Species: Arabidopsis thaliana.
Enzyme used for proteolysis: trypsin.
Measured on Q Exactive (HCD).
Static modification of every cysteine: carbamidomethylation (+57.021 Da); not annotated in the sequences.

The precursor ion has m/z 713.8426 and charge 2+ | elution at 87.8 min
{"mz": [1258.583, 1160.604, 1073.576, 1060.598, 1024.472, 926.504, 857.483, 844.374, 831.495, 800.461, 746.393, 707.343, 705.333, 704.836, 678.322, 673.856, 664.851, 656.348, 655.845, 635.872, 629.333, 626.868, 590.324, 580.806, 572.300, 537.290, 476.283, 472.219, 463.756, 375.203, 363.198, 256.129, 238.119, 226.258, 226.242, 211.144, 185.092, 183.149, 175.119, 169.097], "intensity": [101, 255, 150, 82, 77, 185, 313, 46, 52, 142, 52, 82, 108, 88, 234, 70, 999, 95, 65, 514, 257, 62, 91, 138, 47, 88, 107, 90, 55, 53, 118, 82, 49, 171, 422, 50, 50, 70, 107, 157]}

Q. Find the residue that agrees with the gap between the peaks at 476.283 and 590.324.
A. The difference is 114.041, which corresponds to asparagine (N), residue mass 114.043.

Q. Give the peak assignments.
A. [(175.12, "y1+ +R"), (363.20, "y3+ +ST"), (476.28, "y4+ +L"), (590.32, "y5+ +N"), (800.46, "y7+ +PL"), (857.48, "y8+ +G"), (1024.47, "y9+ +S(ph)"), (1258.58, "y11+ +SF"), (678.32, "y12++ +P"), (169.10, "b2+ +AP"), (256.13, "b3+ +S"), (926.50, "y9-H3PO4+"), (463.76, "y9-H3PO4++"), (1073.58, "y10-H3PO4+"), (537.29, "y10-H3PO4++"), (1160.60, "y11-H3PO4+"), (580.81, "y11-H3PO4++"), (629.33, "y12-H3PO4++"), (238.12, "b3-H2O+"), (472.22, "b5-H3PO4+"), (664.85, "precursor-H3PO4++"), (704.84, "precursor-H2O++"), (705.33, "precursor-NH3++"), (183.15, "internal-PL-CO"), (185.09, "internal-PS"), (211.14, "internal-PL")]

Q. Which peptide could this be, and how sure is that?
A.
  APSFS(ph)GPLNLSTR [0.99]

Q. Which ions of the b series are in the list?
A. b2 and b3.

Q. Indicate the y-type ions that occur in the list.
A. y1, y3, y4, y5, y7, y8, y9, y11 and y12.